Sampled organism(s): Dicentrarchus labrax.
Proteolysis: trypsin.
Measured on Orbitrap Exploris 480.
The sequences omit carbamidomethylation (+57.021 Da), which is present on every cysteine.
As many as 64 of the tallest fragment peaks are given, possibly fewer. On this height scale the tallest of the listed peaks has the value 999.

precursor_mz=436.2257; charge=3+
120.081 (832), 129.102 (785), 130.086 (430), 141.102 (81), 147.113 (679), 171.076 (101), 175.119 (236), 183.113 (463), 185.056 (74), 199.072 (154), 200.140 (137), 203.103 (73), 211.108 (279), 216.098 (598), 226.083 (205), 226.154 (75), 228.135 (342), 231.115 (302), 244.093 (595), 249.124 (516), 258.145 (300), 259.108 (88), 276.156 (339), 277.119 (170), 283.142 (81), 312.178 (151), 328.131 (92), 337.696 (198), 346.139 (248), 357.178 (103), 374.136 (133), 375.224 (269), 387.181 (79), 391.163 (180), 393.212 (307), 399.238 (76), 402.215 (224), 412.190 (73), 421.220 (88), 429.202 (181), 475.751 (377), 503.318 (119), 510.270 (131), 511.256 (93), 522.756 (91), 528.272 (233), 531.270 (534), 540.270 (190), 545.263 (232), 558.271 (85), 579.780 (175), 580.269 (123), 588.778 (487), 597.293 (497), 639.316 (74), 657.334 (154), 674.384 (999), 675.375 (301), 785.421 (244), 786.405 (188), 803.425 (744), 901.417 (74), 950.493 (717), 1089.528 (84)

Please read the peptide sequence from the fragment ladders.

The precursor ion at m/z 436.2257 carries charge 3+, so its neutral mass is 1305.655 Da.

From the C-terminus, the y series, with water plus one proton (19.018) as its origin:
y1 147.113: +128.095 = K
y2 276.156: +129.043 = E
y3 375.224: +99.068 = V
y4 503.318: +128.094 = K
y6 674.384: +171.066 = a gap that could be G + N
y7 803.425: +129.041 = E
y8 950.493: +147.068 = F
Intact peptide (MH+) less the final y ion: 356.17 = a gap (residues unknown)

For the b series, read from the N-terminus and start from a proton (1.007):
b2 228.135: +227.128 = a gap that could be A + R, or L/I + N, or Q + V
b3 357.178: +129.043 = E

So far the sequence reads <gap 227.128>EFE<gap 171.066>KVEK, with masses in place of the unread parts.

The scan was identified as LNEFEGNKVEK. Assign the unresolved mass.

227.128 Da is LN, whose residues add up to 227.127.
171.066 Da is GN, whose residues add up to 171.064.
Whole peptide: calculated 1305.656 Da, measured 1305.655.

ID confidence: confident
Ions assigned: 120.081 is imm. F; 129.102 is y1-18; 130.086 is y1-17; 147.113 is y1; 200.140 is a2; 211.108 is b2-17; 216.098 is NE-28 internal; 226.083 is NE-18 internal; 228.135 is b2; 244.093 is NE internal; 249.124 is EF-28 internal; 258.145 is y2-18; 259.108 is EF-18 internal; 276.156 is y2; 277.119 is EF internal; 337.696 is y6^2; 357.178 is b3; 375.224 is y3; 391.163 is NEF internal; 393.212 is y7-18^2; 399.238 is GNKV internal; 402.215 is y7^2; 475.751 is y8^2; 503.318 is y4; 531.270 is y9-18^2; 540.270 is y9^2; 588.778 is y10-17^2; 597.293 is y10^2; 674.384 is y6; 785.421 is y7-18; 786.405 is y7-17; 803.425 is y7; 950.493 is y8